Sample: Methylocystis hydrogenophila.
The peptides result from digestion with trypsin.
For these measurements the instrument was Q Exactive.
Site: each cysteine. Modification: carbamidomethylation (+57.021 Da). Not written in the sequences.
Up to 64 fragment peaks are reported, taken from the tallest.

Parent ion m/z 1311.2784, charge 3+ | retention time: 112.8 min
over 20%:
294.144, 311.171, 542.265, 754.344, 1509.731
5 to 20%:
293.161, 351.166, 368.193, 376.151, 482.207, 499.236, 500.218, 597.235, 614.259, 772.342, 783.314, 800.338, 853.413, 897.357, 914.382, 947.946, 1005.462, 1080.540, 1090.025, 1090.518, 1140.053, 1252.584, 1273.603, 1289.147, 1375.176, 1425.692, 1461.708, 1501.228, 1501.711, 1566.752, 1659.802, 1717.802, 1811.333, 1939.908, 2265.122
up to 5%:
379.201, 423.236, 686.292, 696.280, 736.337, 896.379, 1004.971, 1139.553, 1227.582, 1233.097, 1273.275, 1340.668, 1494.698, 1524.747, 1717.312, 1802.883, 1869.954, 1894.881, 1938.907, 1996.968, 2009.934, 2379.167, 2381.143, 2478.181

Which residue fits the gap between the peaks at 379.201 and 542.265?
The two peaks differ by 163.064; this matches tyrosine (Y), residue mass 163.063.

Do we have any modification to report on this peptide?
None.

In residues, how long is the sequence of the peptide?
The peptide is 35 residues long.

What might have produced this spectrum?
NPVGMDWNPATGDLWVAVNERDEIGDNLVPDYMTK [99%]

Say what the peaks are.
293.161 b3-H2O | 294.144 b3-NH3 | 311.171 b3 | 351.166 b4-NH3 | 368.193 b4 | 376.151 internal PDY | 379.201 y3 | 482.207 b5-NH3 | 499.236 b5 | 500.218 internal PVGMD | 542.265 y4 | 597.235 b6-NH3 | 614.259 b6 | 686.292 internal PVGMDW | 736.337 y6-H2O | 754.344 y6 | 772.342 a7 | 783.314 b7-NH3 | 800.338 b7 | 853.413 y7 | 896.379 b8-H2O | 897.357 b8-NH3 | 914.382 b8 | 947.946 y16++ | 1004.971 y17++ | 1080.540 y9 | 1090.025 y19++ | 1090.518 y19++ M+1 | 1139.553 y20++ | 1140.053 y20++ M+1 | 1252.584 y11 | 1273.275 y34+++ | 1273.603 y34+++ M+1 | 1289.147 y22++ | 1375.176 y24++ | 1425.692 y25++ | 1494.698 y13 | 1501.228 y27-NH3++ | 1509.731 y27++ | 1566.752 y28++ | 1659.802 y29++ | 1717.312 y30++ | 1717.802 y30++ M+1 | 1811.333 y32++ | 1894.881 y16